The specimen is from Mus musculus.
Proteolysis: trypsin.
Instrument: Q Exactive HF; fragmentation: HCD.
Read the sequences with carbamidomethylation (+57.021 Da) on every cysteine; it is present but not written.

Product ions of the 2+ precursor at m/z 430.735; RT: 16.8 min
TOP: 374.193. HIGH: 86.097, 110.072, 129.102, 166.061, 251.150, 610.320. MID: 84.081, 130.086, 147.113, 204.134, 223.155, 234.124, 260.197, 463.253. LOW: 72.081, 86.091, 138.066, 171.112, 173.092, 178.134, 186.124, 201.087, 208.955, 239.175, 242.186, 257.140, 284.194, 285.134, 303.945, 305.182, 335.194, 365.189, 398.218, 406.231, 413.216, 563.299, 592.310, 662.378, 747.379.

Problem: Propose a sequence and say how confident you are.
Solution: IHFGTTGK (secure, 99%)

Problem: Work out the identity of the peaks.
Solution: 147.113 = y1 | 204.134 = y2 | 305.182 = y3 | 406.231 = y4 | 463.253 = y5 | 610.320 = y6 | 747.379 = y7 | 374.193 = y7²⁺ | 251.150 = b2 | 398.218 = b3 | 129.102 = y1-H2O | 130.086 = y1-NH3 | 186.124 = y2-H2O | 592.310 = y6-H2O | 365.189 = y7-H2O²⁺ | 223.155 = a2 | 257.140 = int HF-CO | 285.134 = int HF | 84.081 = imm. K-NH3 | 86.097 = imm. L/I | 110.072 = imm. H

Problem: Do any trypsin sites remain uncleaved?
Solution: None were missed.